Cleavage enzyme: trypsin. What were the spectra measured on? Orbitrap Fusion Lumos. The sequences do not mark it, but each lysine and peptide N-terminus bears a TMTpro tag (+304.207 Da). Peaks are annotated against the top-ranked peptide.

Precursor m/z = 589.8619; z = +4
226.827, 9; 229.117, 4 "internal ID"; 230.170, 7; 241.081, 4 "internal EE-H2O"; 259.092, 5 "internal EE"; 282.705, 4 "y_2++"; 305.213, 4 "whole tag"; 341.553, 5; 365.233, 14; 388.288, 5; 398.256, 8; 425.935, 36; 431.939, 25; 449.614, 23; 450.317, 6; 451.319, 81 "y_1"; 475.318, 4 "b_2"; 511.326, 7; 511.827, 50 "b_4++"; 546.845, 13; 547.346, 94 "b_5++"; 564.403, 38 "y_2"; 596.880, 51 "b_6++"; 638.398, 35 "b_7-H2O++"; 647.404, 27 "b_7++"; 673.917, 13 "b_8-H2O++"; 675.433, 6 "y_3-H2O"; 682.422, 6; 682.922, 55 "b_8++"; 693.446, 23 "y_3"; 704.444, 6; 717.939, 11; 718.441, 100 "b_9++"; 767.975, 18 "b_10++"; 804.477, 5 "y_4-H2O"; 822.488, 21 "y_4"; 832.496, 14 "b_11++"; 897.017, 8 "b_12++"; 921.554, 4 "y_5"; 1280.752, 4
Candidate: GIDKAVTAAVEELK, probability 0.99
Modifications: only the fixed ones
Chemical formula: C87[13C]21H185N19[15N]6O31
Monoisotopic mass: 2355.4195 Da
Precursor mass error: -0.4 ppm
Explained intensity: 79%
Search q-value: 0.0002
Precursor neutral mass: 2355.418 Da